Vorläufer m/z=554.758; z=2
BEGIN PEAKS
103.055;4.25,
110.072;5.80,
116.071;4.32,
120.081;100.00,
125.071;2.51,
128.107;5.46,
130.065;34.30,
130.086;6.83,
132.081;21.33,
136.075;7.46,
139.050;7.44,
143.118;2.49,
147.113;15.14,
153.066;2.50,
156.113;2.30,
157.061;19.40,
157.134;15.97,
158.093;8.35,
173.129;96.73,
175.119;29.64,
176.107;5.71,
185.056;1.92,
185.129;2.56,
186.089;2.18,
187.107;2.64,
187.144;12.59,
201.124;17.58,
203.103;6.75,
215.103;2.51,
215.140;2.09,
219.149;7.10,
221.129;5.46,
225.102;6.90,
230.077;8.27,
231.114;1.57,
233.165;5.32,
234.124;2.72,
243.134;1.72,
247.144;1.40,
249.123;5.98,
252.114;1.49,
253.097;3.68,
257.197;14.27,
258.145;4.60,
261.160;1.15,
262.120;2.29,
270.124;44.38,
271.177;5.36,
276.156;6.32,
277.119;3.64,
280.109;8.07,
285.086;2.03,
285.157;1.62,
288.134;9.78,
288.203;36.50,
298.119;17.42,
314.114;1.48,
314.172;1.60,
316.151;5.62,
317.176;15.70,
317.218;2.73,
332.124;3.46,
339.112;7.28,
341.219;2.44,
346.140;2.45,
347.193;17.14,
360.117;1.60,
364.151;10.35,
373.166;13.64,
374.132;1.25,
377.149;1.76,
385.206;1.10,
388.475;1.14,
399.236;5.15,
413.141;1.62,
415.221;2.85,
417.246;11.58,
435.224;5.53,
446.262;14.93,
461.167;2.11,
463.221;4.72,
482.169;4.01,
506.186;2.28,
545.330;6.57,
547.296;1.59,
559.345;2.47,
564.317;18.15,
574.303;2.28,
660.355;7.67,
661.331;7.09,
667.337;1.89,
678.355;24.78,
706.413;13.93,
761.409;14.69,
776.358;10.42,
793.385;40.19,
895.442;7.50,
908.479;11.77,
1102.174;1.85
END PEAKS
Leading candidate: EWDNFEIR
Conf.: 0.99
Modifications: none; Elemental formula: C50H69N13O16; Calculated mass: 1107.4985 Da; Backbone bonds with an ion: 6 of 7; Residues whose order the peaks leave open: E1-W2
Marked peaks: F immonium (120.08), y6 (793.39), y2 (288.20), y1 (175.12), y5 (678.36), y4 (564.32), b2-H2O (298.12), y3 (417.25), y6-NH3 (776.36), a2 (288.13), y1-NH3 (158.09), y5-NH3 (661.33), y2-NH3 (271.18), y3-H2O (399.24), internal DNFE (506.19), internal DNF (377.15)
Probable co-eluting peptide: SLFTDVVAEK, 2+, precursor 554.80. Ions: y1 (147.11), b2 (201.12), y2 (276.16), y3 (347.19), y4 (446.26), y5 (545.33), y6 (660.36), y7 (761.41), y8 (908.48)

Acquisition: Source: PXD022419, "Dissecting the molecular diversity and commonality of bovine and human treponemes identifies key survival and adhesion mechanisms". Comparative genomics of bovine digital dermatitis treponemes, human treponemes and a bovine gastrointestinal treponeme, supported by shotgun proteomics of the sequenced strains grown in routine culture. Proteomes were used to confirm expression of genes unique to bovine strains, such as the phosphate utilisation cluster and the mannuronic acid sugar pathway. Recorded for this sample: organism: Treponema pedis; material: cell pellet. Proteolytic enzyme: trypsin. Note that the instrument was Q Exactive.